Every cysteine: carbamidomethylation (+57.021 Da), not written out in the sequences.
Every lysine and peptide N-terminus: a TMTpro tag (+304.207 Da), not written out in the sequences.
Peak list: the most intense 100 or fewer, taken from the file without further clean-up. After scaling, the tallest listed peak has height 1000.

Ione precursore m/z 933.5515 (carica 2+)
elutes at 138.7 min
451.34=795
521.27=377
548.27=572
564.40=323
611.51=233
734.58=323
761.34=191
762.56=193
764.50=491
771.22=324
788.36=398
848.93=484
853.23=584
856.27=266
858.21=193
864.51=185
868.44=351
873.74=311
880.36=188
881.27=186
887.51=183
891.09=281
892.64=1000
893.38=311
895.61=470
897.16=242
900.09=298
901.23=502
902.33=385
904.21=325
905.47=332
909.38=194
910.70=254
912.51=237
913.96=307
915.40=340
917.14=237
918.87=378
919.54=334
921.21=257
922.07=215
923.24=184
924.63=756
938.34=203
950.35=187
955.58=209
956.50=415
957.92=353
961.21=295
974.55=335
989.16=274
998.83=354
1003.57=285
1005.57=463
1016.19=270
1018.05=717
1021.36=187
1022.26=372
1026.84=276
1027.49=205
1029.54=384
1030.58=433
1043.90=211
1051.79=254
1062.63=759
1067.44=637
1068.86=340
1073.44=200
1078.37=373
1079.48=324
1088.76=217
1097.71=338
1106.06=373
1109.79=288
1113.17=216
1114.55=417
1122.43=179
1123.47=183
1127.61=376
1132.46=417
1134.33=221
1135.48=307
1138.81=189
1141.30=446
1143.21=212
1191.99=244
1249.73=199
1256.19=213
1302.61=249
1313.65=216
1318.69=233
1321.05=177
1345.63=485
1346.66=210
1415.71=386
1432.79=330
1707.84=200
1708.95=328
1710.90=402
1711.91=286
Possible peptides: {"ESPGLWGASILK": "firm, 99%"}
PTMs: only the fixed ones; Formula: C74[13C]14H142N16[15N]4O23; Cleavages seen: 7 of 11; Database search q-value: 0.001; Organism: Homo sapiens; Neutral mass: 1865.088 Da
Fragment annotation:
* 451.34 = y1+
* 521.27 = b2+
* 564.40 = y2+
* 764.50 = y4+
* 788.36 = b5+
* 892.64 = y6+
* 924.63 = parent-H2O++
* 974.55 = b6+
* 1078.37 = y7+
* 1079.48 = y7+ isotope
* 1302.61 = b10+
* 1345.63 = y10+
* 1346.66 = y10+ isotope
* 1415.71 = b11+
* 1432.79 = y11+

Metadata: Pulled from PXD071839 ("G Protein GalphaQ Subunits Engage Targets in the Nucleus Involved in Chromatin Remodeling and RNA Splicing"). Taxonomy: Homo sapiens. Proximity labeling screen to identify signaling partners of the G protein alpha subunit Galphaq in HEK293A cells using TurboID fused to wild-type or constitutively active (Q209L) Galphaq, with a plasma membrane-targeted TurboID-CaaX as a non-specific control, each in triplicate. Biotinylated proteins were captured by streptavidin and quantified by TMT10plex multiplexed LC-MS/MS. Conditions of this sample: strain: HEK293A; material: cells; extract: streptavidin pulldown of biotinylated proteins; multiplexed conditions: Galphaq(Q209L)-TurboID, Galphaq(wild type)-TurboID, TurboID-CaaX control. Digested with trypsin. The peptide ions were fragmented by CID; the mass spectrometer was Orbitrap Fusion. Fragment masses are of low resolution, good to about 0.5 m/z.